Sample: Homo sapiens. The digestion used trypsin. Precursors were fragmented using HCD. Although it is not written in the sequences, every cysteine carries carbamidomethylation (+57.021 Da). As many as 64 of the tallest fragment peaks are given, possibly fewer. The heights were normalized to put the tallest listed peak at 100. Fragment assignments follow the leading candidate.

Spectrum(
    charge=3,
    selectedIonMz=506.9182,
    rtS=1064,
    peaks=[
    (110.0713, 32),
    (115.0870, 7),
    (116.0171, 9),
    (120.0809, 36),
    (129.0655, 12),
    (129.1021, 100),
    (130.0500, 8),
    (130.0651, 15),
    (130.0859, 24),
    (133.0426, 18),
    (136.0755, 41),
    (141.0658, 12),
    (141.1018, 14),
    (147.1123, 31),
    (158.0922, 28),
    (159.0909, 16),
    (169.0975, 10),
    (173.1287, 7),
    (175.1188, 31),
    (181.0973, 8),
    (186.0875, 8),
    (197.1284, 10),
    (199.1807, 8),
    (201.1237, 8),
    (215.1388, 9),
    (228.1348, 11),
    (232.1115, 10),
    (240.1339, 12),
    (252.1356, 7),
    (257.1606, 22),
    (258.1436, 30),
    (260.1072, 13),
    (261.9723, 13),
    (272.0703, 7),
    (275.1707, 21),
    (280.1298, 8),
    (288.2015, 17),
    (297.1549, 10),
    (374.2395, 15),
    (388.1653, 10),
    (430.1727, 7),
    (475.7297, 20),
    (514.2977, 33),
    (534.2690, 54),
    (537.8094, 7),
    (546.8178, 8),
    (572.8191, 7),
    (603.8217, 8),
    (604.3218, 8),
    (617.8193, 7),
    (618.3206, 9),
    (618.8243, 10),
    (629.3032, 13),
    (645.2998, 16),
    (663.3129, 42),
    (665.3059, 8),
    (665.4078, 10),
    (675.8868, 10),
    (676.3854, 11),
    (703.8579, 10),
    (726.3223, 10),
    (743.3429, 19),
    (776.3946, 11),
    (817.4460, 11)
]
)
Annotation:
y1 +K 147.1123
y2 +Q 275.1707
y3 +V 374.2395
y4 +C 534.2690
y5 +E 663.3129
y6 +L 776.3946
b2 +NA 186.0875
b5 +KWE 629.3032
b6 +N 743.3429
y1-H2O 129.1021
y1-NH3 130.0859
y2-H2O 257.1606
y2-NH3 258.1436
y5-H2O 645.2998
b3-NH3 297.1549
b6-NH3 726.3223
a2 158.0922
int CVQ 388.1653
int WEN 430.1727
C(cam) immonium 133.0426
W immonium 159.0909
Suggested sequence: NAKWENLECVQK [high]
Theoretical neutral mass: 1517.7297 Da; Precursor mass error: +2.0 ppm; Intensity explained: 48%; Backbone bonds with an ion: 8 of 11; Stretches of unproven order: N1-A2, K3-E5